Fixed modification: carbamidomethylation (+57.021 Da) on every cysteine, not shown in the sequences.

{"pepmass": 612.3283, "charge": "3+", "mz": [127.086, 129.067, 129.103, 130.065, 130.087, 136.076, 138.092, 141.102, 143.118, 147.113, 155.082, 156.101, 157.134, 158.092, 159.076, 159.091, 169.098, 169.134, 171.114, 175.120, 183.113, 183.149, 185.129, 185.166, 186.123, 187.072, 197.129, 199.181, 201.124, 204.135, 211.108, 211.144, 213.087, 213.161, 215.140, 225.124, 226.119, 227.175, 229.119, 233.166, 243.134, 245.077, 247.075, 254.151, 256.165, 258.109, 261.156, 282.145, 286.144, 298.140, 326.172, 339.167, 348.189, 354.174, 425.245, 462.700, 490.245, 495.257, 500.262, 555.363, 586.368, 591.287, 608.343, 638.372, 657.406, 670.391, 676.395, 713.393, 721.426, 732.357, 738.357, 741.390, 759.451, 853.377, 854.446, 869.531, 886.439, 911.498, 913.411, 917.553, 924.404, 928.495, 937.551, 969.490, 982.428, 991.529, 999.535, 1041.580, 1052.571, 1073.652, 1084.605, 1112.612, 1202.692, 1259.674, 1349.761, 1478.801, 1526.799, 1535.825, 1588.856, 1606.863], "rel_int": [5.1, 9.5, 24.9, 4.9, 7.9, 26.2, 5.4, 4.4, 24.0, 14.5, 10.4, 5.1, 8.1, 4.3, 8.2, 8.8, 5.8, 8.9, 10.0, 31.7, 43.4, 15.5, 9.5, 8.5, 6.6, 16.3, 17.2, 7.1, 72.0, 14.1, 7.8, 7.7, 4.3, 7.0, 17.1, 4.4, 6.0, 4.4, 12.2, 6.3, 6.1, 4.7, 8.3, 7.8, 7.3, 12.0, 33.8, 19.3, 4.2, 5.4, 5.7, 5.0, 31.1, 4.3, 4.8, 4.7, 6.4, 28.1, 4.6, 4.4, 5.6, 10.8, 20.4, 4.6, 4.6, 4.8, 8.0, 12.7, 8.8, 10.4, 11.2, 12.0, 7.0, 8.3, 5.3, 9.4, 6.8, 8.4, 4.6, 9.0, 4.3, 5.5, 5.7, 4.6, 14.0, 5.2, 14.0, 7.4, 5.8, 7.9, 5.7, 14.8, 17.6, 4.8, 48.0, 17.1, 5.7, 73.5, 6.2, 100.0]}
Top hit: EVAGEFERPVILFSGGK - 99%
Modified residues: none
Molecular formula: C84H131N21O25
Calculated mass: 1833.9625 Da
Explained intensity: 57%
Backbone bonds with an ion: 14 of 16
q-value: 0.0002
Neutral mass: 1833.963 Da
Stretches of unproven order: E1-V2, P9-V10
Assignments: y1+ 147.11, y2+ 204.14, y3+ 261.16, y4+ 348.19, y5+ 495.26, y6+ 608.34, y7+ 721.43, y9+ 917.55, y10+ 1073.65, y11+ 1202.69, y12+ 1349.76, y13+ 1478.80, y14+ 1535.83, y15+ 1606.86, b2+ 229.12, y1-H2O+ 129.10, y1-NH3+ 130.09, y2-H2O+ 186.12, y15-H2O+ 1588.86, b2-H2O+ 211.11, b3-H2O+ 282.15, b4-H2O+ 339.17, a2+ 201.12, internal AG 129.07, internal VA-CO 143.12, internal GE-CO 159.08, internal PV-CO 169.13, internal VA 171.11, internal VI-CO 185.17, internal GE 187.07, internal PV 197.13, internal IL-CO 199.18, internal VI 213.16, internal IL 227.18, internal AGE 258.11

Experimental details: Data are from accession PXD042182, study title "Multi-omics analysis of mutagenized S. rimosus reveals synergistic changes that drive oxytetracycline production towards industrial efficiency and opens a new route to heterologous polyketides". The biological material was derived from Streptomyces rimosus subsp. rimosus. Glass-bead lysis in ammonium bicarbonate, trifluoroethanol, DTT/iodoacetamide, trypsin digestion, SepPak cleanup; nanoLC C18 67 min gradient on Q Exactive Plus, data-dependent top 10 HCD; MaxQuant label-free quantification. Sample conditions: material: cells. Enzyme used for proteolysis: trypsin. Multiply charged fragments may be listed at their singly charged m/z, since the data were charge-deconvoluted.